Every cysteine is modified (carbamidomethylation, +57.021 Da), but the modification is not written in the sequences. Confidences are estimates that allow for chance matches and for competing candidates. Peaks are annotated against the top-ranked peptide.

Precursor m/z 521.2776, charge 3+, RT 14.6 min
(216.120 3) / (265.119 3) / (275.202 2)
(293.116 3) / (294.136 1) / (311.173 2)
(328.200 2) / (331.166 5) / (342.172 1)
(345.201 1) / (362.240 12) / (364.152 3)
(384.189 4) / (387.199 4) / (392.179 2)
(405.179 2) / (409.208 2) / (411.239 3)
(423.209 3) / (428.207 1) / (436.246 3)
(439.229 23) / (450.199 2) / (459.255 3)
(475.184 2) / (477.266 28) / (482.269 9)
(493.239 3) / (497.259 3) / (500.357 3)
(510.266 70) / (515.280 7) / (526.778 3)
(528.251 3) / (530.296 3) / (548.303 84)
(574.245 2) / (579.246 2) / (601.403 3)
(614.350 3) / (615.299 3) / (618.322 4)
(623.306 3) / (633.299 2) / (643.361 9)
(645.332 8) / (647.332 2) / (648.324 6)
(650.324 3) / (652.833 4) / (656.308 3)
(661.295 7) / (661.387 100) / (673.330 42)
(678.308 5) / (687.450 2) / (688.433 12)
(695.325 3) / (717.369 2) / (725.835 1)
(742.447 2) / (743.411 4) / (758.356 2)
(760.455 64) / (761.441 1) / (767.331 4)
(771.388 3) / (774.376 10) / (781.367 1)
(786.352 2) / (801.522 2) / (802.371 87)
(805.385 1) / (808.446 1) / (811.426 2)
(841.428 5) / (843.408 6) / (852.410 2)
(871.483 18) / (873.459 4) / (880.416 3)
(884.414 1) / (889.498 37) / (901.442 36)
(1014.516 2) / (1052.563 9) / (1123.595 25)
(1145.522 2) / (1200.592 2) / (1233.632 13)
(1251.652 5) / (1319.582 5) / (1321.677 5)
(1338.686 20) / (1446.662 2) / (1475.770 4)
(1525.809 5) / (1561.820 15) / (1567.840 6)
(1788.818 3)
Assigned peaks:
- 311.173: b3
- 362.240: y3
- 364.152: internal AYE
- 392.179: internal YEV
- 436.246: y8-H2O²⁺
- 439.229: b4
- 459.255: y4-H2O
- 477.266: y4
- 482.269: a5
- 493.239: b5-NH3
- 510.266: b5
- 515.280: parent-H2O³⁺
- 526.778: y9²⁺
- 530.296: y5-H2O
- 548.303: y5
- 645.332: a6
- 656.308: b6-NH3
- 661.387: y6
- 673.330: b6
- 742.447: y7-H2O
- 760.455: y7
- 774.376: a7
- 802.371: b7
- 871.483: y8-H2O
- 884.414: b8-NH3
- 889.498: y8
- 901.442: b8
- 1014.516: b9
- 1052.563: y9
- 1123.595: y10
- 1200.592: b11
- 1251.652: y11
- 1561.820: parent
Suggested sequence: QIS(-h2o)QAYEVLADSKK (confidence 65%)

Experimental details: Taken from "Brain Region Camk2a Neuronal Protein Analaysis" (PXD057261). The sample comes from Mus musculus. The sample: extract: BONCAT-labelled protein enrichment (DBCO beads). Enzymatic digestion was performed using trypsin. The mass spectrometer used for acquisition was timsTOF Pro.